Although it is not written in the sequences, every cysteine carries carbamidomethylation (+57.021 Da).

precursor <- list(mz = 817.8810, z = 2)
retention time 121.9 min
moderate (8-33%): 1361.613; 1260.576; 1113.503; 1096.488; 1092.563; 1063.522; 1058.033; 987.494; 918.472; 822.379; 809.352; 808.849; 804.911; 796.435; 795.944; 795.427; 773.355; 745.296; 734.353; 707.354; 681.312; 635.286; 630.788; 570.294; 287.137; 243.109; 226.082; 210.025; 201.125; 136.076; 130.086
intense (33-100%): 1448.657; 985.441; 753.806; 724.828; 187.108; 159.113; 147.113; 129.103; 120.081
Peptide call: SVSTFQYDHFFEK
Posterior probability: 0.99
PTMs: none
Chemical formula: C77H103N17O23
Error: +3.8 ppm
Cleavages seen: 9 of 12
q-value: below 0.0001
Protein match: 5-aminolevulinate synthase, non-specific, mitochondrial (Alas1, Q8VC19)
Organism: Mus musculus
Measured neutral mass: 1633.747 Da
Peak labels: 120.081 F immonium | 129.103 y_1-H2O | 130.086 y_1-NH3 | 136.076 Y immonium | 147.113 y_1 | 159.113 a_2 | 187.108 b_2 | 570.294 y_4 | 630.788 y_9++ | 681.312 y_10++ | 707.354 y_5 | 724.828 y_11++ | 809.352 prec-NH3++ | 822.379 y_6 | 985.441 y_7 | 1096.488 y_8-NH3 | 1113.503 y_8 | 1260.576 y_9 | 1361.613 y_10 | 1448.657 y_11

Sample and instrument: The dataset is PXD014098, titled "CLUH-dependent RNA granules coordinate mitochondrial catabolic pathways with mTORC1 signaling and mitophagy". Sample species: Mus musculus. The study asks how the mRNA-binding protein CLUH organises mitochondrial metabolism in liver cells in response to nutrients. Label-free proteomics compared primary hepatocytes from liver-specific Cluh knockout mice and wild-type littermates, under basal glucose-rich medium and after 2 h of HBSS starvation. Sample details: material: primary hepatocytes; genotype: liver-specific Cluh knockout. Proteins were cut into peptides with trypsin. Instrument = Q Exactive; fragmentation = HCD.